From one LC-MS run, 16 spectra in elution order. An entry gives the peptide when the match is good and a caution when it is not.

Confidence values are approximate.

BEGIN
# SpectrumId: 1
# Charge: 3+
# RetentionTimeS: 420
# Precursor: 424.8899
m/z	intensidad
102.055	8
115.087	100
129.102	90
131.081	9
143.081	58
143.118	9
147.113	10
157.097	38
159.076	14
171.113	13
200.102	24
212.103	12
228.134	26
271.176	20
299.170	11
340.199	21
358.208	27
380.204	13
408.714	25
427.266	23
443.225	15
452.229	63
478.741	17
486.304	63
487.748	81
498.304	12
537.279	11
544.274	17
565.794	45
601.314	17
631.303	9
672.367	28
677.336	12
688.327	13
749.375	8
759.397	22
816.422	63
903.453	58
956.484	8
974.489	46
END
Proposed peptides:
* AAGVASGSGEPNKK: confident
Share of listed intensity explained: 90%
Neutral mass: 1271.648 Da
Marked peaks:
147.113 y1
486.304 y4
672.367 y6
759.397 y7
380.204 y7 2+
816.422 y8
408.714 y8 2+
903.453 y9
452.229 y9 2+
974.489 y10
487.748 y10 2+
537.279 y11 2+
565.794 y12 2+
601.314 y13 2+
143.081 b2
200.102 b3
299.170 b4
129.102 y1-H2O
443.225 y9-H2O 2+
956.484 y10-H2O
478.741 y10-H2O 2+
115.087 a2
271.176 a4
131.081 internal AS-CO
143.118 internal VA-CO
157.097 internal GV
159.076 internal AS
171.113 internal VA
212.103 internal PN
228.134 internal AGV
340.199 internal PNK
102.055 immonium E

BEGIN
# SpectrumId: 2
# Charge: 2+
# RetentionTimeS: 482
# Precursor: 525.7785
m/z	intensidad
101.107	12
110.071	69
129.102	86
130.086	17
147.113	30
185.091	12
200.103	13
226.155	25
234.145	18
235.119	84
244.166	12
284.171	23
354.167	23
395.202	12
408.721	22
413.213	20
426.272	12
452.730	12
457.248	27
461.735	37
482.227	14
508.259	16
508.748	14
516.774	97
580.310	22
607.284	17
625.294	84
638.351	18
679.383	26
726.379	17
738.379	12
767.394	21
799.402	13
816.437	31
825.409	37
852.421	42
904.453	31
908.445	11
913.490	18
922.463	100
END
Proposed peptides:
* KPSIPDEHK: probable
Share of listed intensity explained: 65%
Neutral mass: 1049.542 Da
Marked peaks:
147.113 y1
284.171 y2
413.213 y3
625.294 y5
738.379 y6
825.409 y7
922.463 y8
461.735 y8 2+
226.155 b2
426.272 b4
638.351 b6
767.394 b7
904.453 b8
452.730 b8 2+
129.102 y1-H2O
130.086 y1-NH3
395.202 y3-H2O
607.284 y5-H2O
101.107 a1
516.774 precursor-H2O 2+
185.091 internal PS
110.071 immonium H

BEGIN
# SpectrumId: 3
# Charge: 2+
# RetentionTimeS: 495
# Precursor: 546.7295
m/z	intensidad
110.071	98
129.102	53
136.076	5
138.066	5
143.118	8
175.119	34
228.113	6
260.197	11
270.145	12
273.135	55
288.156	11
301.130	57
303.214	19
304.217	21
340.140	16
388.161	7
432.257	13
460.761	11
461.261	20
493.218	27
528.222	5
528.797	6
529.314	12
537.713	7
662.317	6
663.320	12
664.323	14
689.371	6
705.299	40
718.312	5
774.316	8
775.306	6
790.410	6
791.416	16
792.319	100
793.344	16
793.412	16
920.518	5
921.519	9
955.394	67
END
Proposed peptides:
* HYSPDTNCR: confident
Share of listed intensity explained: 48%
Neutral mass: 1091.444 Da
Marked peaks:
175.119 y1
493.218 y4
705.299 y6
955.394 y8
301.130 b2
388.161 b3
774.316 y7-H2O
775.306 y7-NH3
273.135 a2
110.071 immonium H
136.076 immonium Y

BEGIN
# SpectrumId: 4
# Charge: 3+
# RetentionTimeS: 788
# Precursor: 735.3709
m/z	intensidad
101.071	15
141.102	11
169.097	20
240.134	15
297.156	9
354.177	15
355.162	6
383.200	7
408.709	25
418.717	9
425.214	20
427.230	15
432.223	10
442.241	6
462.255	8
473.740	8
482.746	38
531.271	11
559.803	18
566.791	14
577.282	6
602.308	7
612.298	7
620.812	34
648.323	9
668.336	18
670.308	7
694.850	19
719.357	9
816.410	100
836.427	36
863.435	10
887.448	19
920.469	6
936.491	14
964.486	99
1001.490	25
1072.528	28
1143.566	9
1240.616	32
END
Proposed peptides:
* TPSRPEPAQPAANAPAADTVDK: confident
Share of listed intensity explained: 91%
Neutral mass: 2203.091 Da
Marked peaks:
462.255 y4
577.282 y5
648.323 y6
719.357 y7
816.410 y8
408.709 y8 2+
887.448 y9
1001.490 y10
1072.528 y11
1143.566 y12
1240.616 y13
620.812 y13 2+
442.241 b4
668.336 b6
383.200 b7 2+
836.427 b8
418.717 b8 2+
964.486 b9
482.746 b9 2+
531.271 b10 2+
566.791 b11 2+
602.308 b12 2+
694.850 b14 2+
612.298 y13-NH3 2+
425.214 b4-NH3
473.740 b9-H2O 2+
936.491 a9
141.102 internal PA-CO
169.097 internal PA
240.134 internal PAA
297.156 internal PAQ
354.177 internal PAAN
355.162 internal PAAD
101.071 immonium Q

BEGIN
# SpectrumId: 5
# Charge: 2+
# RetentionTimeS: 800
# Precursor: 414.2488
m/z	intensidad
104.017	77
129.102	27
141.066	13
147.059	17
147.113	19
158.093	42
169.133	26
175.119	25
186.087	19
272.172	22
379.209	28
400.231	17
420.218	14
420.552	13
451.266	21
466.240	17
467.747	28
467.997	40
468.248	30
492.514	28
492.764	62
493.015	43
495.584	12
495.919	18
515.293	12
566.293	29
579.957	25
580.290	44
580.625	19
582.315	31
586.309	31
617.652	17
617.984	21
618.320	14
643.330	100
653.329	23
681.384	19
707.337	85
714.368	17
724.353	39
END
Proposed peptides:
* RPAWAVK: probable
Share of listed intensity explained: 8%
Neutral mass: 826.483 Da
Marked peaks:
147.113 y1
582.315 b5
681.384 b6
129.102 y1-H2O
Apparently also in the isolation window: NAGWQPR (2+), giving y1 175.119, b2 186.087, y2 272.172, y3 400.231, y4 586.309, y5 643.330, y6 714.368

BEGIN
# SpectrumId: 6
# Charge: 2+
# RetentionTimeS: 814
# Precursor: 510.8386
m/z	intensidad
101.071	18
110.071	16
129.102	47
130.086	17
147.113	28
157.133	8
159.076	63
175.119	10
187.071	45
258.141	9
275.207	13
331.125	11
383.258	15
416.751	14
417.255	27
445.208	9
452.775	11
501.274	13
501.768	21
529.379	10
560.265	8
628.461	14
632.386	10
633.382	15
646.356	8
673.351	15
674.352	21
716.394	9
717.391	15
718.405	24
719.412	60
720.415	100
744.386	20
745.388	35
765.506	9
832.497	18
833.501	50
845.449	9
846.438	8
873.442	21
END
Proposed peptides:
* AALHVLIKR: probable
Share of listed intensity explained: 7%
Neutral mass: 1019.663 Da
Marked peaks:
175.119 y1
529.379 y4
765.506 y6
383.258 y6 2+
110.071 immonium H

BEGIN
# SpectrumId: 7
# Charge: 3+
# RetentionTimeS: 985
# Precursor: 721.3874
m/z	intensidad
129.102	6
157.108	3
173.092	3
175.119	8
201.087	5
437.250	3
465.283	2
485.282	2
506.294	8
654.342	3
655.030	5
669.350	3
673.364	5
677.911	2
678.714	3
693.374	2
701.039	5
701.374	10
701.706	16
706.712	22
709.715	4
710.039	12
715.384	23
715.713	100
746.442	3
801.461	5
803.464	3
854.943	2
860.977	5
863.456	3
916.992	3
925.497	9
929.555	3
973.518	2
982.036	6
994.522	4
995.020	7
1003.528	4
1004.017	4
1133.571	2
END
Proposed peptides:
* RQTAIRERENQLTEVYR: probable
Share of listed intensity explained: 55%
Neutral mass: 2161.140 Da
Marked peaks:
175.119 y1
437.250 y3
654.342 y10 2+
1003.528 y16 2+
669.350 y16 3+
506.294 b8 2+
863.456 b14 2+
994.522 b16 2+
157.108 y1-H2O
1133.571 y9-H2O
995.020 y16-NH3 2+
854.943 b14-NH3 2+
715.384 precursor-H2O 3+
715.713 precursor-NH3 3+
173.092 internal TA

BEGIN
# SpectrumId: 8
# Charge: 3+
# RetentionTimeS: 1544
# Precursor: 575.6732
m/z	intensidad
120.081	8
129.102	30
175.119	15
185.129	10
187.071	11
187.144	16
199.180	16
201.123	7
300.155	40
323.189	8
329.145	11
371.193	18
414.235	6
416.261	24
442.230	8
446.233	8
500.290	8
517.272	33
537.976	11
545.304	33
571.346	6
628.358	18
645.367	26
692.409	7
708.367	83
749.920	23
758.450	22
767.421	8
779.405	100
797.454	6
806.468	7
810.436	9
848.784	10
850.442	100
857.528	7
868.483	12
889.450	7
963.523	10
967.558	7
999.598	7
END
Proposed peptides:
* ILDKNAAAAVLKAEAAR: confident
Share of listed intensity explained: 30%
Neutral mass: 1723.998 Da
Marked peaks:
175.119 y1
446.233 y4
517.272 y5
645.367 y6
323.189 y6 2+
758.450 y7
857.528 y8
999.598 y10
571.346 y12 2+
628.358 y13 2+
692.409 y14 2+
749.920 y15 2+
806.468 y16 2+
537.976 y16 3+
797.454 b8
868.483 b9
967.558 b10
199.180 a2
Apparently also in the isolation window: ADIAAYEAAVR (2+), giving b2 187.071, b3 300.155, b4 371.193, y4 416.261, b5 442.230, y5 545.304, y6 708.367, y7 779.405, y8 850.442, y9 963.523

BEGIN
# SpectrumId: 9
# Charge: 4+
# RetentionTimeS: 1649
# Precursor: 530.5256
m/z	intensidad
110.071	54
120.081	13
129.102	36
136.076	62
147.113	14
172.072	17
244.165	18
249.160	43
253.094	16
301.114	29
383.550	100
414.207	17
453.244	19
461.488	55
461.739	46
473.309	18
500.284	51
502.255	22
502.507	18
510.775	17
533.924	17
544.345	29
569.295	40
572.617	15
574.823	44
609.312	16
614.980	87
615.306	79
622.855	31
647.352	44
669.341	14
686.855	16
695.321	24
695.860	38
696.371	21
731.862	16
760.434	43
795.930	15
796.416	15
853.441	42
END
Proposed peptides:
* LYHDVVEDMRRFNVTPK: probable
Share of listed intensity explained: 56%
Neutral mass: 2118.073 Da
Marked peaks:
147.113 y1
244.165 y2
574.823 y9 2+
383.550 y9 3+
795.930 y13 2+
853.441 y14 2+
569.295 y14 3+
614.980 y15 3+
461.488 y15 4+
669.341 y16 3+
502.255 y16 4+
129.102 y1-H2O
249.160 a2
253.094 internal HD
110.071 immonium H
120.081 immonium F
136.076 immonium Y
461.739 y15 4+ isotope
502.507 y16 4+ isotope

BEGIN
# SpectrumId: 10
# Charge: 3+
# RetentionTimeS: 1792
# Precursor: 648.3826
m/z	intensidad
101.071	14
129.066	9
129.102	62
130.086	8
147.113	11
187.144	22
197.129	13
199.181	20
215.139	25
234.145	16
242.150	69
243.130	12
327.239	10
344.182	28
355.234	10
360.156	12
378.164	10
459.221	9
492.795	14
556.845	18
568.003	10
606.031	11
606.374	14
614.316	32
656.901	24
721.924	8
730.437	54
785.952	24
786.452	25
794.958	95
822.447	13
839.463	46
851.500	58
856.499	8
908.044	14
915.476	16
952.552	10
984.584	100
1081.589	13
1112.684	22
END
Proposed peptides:
* GALIEFTVKPGDRVLISK: confident
Share of listed intensity explained: 72%
Neutral mass: 1942.126 Da
Marked peaks:
147.113 y1
234.145 y2
984.584 y9
492.795 y9 2+
1112.684 y10
556.845 y10 2+
606.374 y11 2+
656.901 y12 2+
730.437 y13 2+
794.958 y14 2+
851.500 y15 2+
568.003 y15 3+
908.044 y16 2+
129.066 b2
242.150 b3
355.234 b4
129.102 y1-H2O
130.086 y1-NH3
721.924 y13-NH3 2+
785.952 y14-H2O 2+
101.071 a2
327.239 a4
360.156 internal EFT-H2O
378.164 internal EFT
786.452 y14-H2O 2+ isotope

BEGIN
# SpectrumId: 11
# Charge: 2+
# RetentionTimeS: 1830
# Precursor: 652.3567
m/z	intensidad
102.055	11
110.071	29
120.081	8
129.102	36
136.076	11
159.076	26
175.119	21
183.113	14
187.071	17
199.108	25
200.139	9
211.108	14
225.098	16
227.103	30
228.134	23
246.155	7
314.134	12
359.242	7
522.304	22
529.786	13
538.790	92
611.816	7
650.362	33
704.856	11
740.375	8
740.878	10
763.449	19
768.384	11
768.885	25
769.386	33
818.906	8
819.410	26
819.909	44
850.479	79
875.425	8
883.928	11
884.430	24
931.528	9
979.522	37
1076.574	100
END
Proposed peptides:
* LNPESLQYLAR: confident
Share of listed intensity explained: 60%
Neutral mass: 1302.699 Da
Marked peaks:
175.119 y1
246.155 y2
359.242 y3
522.304 y4
650.362 y5
763.449 y6
850.479 y7
979.522 y8
1076.574 y9
538.790 y9 2+
228.134 b2
529.786 y9-H2O 2+
211.108 b2-NH3
200.139 a2
199.108 internal PE-CO
227.103 internal PE
314.134 internal PES
102.055 immonium E
136.076 immonium Y

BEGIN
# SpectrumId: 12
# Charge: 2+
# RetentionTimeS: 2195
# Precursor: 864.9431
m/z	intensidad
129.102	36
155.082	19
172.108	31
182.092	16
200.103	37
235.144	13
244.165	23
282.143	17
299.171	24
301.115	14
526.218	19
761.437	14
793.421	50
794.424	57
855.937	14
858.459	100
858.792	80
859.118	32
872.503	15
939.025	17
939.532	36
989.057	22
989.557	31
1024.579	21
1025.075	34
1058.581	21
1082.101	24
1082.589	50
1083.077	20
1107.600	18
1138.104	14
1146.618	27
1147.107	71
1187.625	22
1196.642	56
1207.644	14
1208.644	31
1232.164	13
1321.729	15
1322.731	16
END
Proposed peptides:
* EGNLQEWMIDRIPK: probable
Share of listed intensity explained: 12%
Neutral mass: 1727.872 Da
Marked peaks:
244.165 y2
872.503 y7
1058.581 y8
1187.625 y9
301.115 b3
129.102 y1-H2O
855.937 precursor-H2O 2+

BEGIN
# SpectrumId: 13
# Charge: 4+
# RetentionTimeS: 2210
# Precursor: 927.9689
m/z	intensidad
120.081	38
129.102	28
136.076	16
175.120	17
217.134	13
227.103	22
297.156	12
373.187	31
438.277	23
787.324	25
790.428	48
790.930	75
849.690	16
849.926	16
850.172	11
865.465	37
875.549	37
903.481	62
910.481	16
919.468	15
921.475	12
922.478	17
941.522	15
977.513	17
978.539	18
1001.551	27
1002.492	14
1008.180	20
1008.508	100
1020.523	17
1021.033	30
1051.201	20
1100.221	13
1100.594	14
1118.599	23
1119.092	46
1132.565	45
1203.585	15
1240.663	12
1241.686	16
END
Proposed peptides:
* LSNPFQPSERSDDPVSFPEPELSYDPLKFSKR: probable
Share of listed intensity explained: 48%
Neutral mass: 3707.846 Da
Marked peaks:
175.120 y1
875.549 y7
438.277 y7 2+
1240.663 y10
790.428 y13 2+
903.481 y15 2+
1020.523 y17 2+
1118.599 y19 2+
1008.180 y26 3+
297.156 b3-H2O
373.187 internal PFQ
120.081 immonium F
136.076 immonium Y
790.930 y13 2+ isotope
1021.033 y17 2+ isotope
1119.092 y19 2+ isotope

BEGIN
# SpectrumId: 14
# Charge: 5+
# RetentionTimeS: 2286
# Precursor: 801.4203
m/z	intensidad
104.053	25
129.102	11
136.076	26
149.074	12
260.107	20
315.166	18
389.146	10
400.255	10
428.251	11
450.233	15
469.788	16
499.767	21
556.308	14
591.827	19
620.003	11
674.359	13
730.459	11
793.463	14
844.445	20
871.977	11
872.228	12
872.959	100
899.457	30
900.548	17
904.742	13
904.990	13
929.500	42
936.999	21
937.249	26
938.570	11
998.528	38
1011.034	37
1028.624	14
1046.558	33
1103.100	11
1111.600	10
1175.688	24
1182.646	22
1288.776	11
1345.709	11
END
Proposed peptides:
* MQEMGVVQEDKQYTPLFSKLKWFNHPGLTGLPVGK: possible
Neutral mass: 4002.065 Da
Marked peaks:
400.255 y4
938.570 y10
469.788 y10 2+
260.107 b2
389.146 b3
129.102 y1-H2O
104.053 immonium M
136.076 immonium Y
Apparently also in the isolation window: NSLLFQGISLINRK (2+), giving b3 315.166, b4 428.251, y6 730.459, y9 1028.624, y10 1175.688, y11 1288.776

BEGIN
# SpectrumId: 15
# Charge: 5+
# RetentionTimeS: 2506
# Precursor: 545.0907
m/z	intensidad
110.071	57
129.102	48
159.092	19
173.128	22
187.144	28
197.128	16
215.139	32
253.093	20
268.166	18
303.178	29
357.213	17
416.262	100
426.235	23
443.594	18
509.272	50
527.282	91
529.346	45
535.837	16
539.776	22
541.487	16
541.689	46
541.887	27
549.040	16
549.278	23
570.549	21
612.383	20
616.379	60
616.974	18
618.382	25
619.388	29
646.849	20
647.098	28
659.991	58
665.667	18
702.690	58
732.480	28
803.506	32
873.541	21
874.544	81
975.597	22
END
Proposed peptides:
* HDLWRAIGEWEDRLAEKSLLQR: probable
Share of listed intensity explained: 44%
Neutral mass: 2720.417 Da
Marked peaks:
303.178 y2
416.262 y3
529.346 y4
616.379 y5
443.594 y11 3+
253.093 b2
539.776 b9 2+
616.974 b15 3+
659.991 b16 3+
702.690 b17 3+
541.487 precursor-H2O 5+
541.689 precursor-NH3 5+
110.071 immonium H
159.092 immonium W
541.887 precursor-NH3 5+ isotope

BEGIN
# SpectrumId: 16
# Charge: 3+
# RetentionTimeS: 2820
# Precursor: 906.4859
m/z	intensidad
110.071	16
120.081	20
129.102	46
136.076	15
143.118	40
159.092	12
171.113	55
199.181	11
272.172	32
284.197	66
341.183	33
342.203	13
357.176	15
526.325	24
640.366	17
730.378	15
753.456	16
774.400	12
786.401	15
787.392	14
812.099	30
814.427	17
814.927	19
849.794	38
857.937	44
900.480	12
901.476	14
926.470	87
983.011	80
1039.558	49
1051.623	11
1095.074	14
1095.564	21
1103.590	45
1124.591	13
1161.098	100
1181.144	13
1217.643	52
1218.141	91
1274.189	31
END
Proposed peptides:
* AVIIDQLLHSGWMSDATRRLLPPQ: probable
Share of listed intensity explained: 80%
Neutral mass: 2716.436 Da
Marked peaks:
341.183 y3
526.325 y9 2+
814.427 y14 2+
857.937 y15 2+
926.470 y16 2+
983.011 y17 2+
1039.558 y18 2+
1103.590 y19 2+
1161.098 y20 2+
1217.643 y21 2+
812.099 y21 3+
1274.189 y22 2+
849.794 y22 3+
171.113 b2
284.197 b3
640.366 b6
753.456 b7
1095.074 y19-NH3 2+
143.118 a2
900.480 precursor-H2O 3+
342.203 internal IID
357.176 internal IDQ
110.071 immonium H
159.092 immonium W
814.927 y14 2+ isotope
1218.141 y21 2+ isotope

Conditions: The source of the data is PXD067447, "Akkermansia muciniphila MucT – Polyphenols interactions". Species sampled: Akkermansia muciniphila ATCC BAA-835. Experimental condition: strain: MucT (ATCC BAA-835); material: cells; medium: basal medium; treatment: vehicle control; time: 21 h. Proteolysis: trypsin. Acquired on Orbitrap Exploris 480 with HCD.